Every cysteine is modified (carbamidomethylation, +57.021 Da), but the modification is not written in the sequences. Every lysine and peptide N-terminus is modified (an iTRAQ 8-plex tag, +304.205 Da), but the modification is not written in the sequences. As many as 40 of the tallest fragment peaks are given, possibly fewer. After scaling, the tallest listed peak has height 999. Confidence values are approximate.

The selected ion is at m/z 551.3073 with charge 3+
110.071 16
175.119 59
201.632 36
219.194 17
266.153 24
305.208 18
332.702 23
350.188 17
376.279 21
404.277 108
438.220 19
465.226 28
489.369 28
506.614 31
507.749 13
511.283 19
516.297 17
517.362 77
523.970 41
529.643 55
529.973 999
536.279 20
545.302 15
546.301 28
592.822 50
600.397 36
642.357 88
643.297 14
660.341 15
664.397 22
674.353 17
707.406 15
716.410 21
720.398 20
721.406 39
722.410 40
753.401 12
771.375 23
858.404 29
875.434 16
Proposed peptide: VIM(ox)LSQEEARR
How sure: secure, 99%
Formula: C62[13C]7H122N21[15N]O22S; Theoretical neutral mass: 1650.9030 Da; Mass error: -1.8 ppm; Explained intensity: 70%; Bond coverage: 8 of 10; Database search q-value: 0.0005; Source protein: ATP-dependent clp protease ATP-binding subunit (clpC, A0A6B9XNB8); Location: 12-22; Measured neutral mass: 1650.900 Da; Residues whose order the peaks leave open: S5-Q6, A9-R10
Fragment annotation:
110.071 16 n/a
175.119 59 y1
201.632 36 y3++
219.194 17 n/a
266.153 24 y4++
305.208 18 n/a
332.702 23 n/a
350.188 17 n/a
376.279 21 a1
404.277 108 b1
438.220 19 y7++
465.226 28 n/a
489.369 28 a2
506.614 31 n/a
507.749 13 n/a
511.283 19 n/a
516.297 17 n/a
517.362 77 b2
523.970 41 n/a
529.643 55 n/a
529.973 999 parent-CH4SO+++
536.279 20 n/a
545.302 15 parent-H2O+++
546.301 28 n/a
592.822 50 n/a
600.397 36 b3-CH4SO
642.357 88 n/a
643.297 14 n/a
660.341 15 y5
664.397 22 b3
674.353 17 n/a
707.406 15 n/a
716.410 21 n/a
720.398 20 n/a
721.406 39 n/a
722.410 40 n/a
753.401 12 n/a
771.375 23 y6-NH3
858.404 29 y7-NH3
875.434 16 y7

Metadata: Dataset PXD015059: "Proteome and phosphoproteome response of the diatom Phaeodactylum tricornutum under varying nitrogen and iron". The specimen is from Phaeodactylum tricornutum. Recorded for this sample: material: cells. Enzyme: trypsin. Acquired on LTQ Orbitrap Velos.